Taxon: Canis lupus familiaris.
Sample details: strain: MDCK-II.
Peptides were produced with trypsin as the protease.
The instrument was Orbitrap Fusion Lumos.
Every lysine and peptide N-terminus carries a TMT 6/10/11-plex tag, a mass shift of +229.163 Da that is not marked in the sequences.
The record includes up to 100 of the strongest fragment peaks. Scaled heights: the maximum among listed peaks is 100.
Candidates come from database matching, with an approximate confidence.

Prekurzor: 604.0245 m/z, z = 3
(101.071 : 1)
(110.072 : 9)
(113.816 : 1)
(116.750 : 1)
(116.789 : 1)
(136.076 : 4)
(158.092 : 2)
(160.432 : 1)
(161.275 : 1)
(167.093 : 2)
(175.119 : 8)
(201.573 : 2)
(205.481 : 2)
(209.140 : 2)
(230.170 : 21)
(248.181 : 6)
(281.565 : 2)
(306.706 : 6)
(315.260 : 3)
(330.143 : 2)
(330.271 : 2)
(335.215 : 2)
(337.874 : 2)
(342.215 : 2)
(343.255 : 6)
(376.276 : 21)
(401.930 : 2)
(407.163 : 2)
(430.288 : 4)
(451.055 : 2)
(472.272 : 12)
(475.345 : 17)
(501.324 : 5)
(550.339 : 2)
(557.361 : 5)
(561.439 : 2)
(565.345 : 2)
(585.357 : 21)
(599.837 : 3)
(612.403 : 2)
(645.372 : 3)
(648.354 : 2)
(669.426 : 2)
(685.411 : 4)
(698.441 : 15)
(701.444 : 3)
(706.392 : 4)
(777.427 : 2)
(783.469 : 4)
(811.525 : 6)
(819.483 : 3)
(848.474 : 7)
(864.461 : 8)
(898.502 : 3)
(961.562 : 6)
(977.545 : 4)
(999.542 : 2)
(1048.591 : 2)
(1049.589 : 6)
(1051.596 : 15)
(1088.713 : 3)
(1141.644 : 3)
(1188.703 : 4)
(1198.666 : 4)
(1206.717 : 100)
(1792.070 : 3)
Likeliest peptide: GANILLTDNGHVK
Confidence: 99%
PTMs: only the fixed ones; Chemical formula: C74[13C]8H138N20[15N]2O23; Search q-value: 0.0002; Source protein: Mitogen-activated protein kinase kinase kinase kinase (MAP4K3, A0A8C0TRI9); Organism: Canis lupus; Precursor neutral mass: 1809.052 Da; Order not fixed by the main ion series: G1-N3
Annotation: 230.170 is intact tag, 376.276 is y1, 585.357 is b4, 475.345 is y2, 698.441 is b5, 472.272 is b3, 110.072 is imm(H), 811.525 is b6, 306.706 is y3++, 557.361 is a4, 1198.666 is b10, 783.469 is y5, 1141.644 is b9, 898.502 is y6, 669.426 is y4, 335.215 is y4++, 999.542 is y7, 612.403 is y3